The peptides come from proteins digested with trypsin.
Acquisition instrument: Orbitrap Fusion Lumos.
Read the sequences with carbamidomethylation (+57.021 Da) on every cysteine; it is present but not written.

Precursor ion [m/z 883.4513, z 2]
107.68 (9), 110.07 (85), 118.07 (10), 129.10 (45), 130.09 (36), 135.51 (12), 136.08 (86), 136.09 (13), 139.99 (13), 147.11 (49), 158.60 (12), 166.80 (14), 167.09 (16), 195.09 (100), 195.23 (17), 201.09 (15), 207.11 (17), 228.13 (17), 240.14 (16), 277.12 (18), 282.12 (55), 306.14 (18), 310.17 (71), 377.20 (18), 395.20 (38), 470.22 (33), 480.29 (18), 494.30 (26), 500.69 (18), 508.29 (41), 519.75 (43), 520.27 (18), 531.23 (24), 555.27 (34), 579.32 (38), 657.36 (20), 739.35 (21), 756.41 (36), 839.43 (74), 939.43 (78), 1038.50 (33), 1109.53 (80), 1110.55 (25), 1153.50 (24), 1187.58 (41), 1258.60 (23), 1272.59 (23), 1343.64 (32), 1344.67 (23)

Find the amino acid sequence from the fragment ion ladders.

A precursor at m/z 883.4513 with charge 2+ means a neutral mass of 1764.888 Da.

y-ion series, C-terminus onward, starting at 19.018 (water plus a proton):
y1 147.11: +128.09 = K
y2 310.17: +163.06 = Y
y4 494.30: +184.13 = a gap that may be A + L/I (this step gives no order)
y5 657.36: +163.06 = Y
y(n) 1187.58: +530.22 = unidentified residues
y(n) 1258.60: +71.02 = A
Spacing between the final y ion and MH+: 507.30 = unidentified residues

With a proton (1.007) as the starting point, the b ladder from the N-terminus reads:
b2 195.09: +194.08 = a gap that may be G + H (this step gives no order)
b3 282.12: +87.03 = S
b4 395.20: +113.08 = L/I
b5 508.29: +113.09 = L/I
b6 579.32: +71.03 = A
b7 739.35: +160.03 = C(+57.02)
b9 939.43: +200.08 = a gap that may be A + E (this step gives no order)
b10 1038.50: +99.07 = V
b11 1109.53: +71.03 = A
b12 1272.59: +163.06 = Y
b13 1343.64: +71.05 = A
From the last b ion up to MH+ less water: 404.24 = unidentified residues

Given the precursor mass, the b ion at 1343.64 and the y ion at 310.17 break bonds that are 113.09 apart: L/I

That gives <194.08>SLLAC<200.08>VAYALYK; these steps do not settle the rest. L stands for leucine or isoleucine, which have the same mass.

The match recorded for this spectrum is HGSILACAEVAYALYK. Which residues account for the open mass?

- HG: calculated 194.080, observed 194.08
- AE: calculated 200.080, observed 200.08
Its calculated mass is 1764.887 Da, and the precursor gives 1764.888.

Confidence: 99%
Fragment annotation:
| m/z | ion |
|---|---|
| 110.07 | imm(H) |
| 129.10 | y(1)-H2O |
| 130.09 | y(1)-NH3 |
| 136.08 | imm(Y) |
| 147.11 | y(1) |
| 167.09 | a(2) |
| 195.09 | b(2) |
| 201.09 | int(AE) |
| 282.12 | b(3) |
| 306.14 | int(AYA) |
| 310.17 | y(2) |
| 377.20 | b(4)-H2O |
| 395.20 | b(4) |
| 470.22 | b(9)++ |
| 494.30 | y(4) |
| 508.29 | b(5) |
| 519.75 | b(10)++ |
| 555.27 | b(11)++ |
| 579.32 | b(6) |
| 657.36 | y(5) |
| 739.35 | b(7) |
| 939.43 | b(9) |
| 1038.50 | b(10) |
| 1109.53 | b(11) |
| 1187.58 | y(10) |
| 1258.60 | y(11) |
| 1272.59 | b(12) |
| 1343.64 | b(13) |